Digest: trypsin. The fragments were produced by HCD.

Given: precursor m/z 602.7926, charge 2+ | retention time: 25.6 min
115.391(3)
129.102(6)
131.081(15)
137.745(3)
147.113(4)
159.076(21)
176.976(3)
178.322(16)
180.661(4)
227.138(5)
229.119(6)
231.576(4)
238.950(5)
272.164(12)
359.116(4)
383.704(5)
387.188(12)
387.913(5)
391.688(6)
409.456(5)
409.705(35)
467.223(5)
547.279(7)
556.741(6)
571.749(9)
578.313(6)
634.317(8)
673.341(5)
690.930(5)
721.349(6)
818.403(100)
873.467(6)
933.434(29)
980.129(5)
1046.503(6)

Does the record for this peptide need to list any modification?
No, none.

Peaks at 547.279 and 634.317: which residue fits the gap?
The observed gap, 87.038, agrees with the residue mass of serine (S), 87.032.

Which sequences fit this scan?
1. SALDPSSSSTPR, very strong, 99%

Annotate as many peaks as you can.
a2 131.081; b2 159.076; internal-LD 229.119; b3 272.164; b4 387.188; y8(2+) 409.705; y9(2+) 467.223; y5 547.279; y6 634.317; y7 721.349; y8 818.403; b10 933.434; y10 1046.503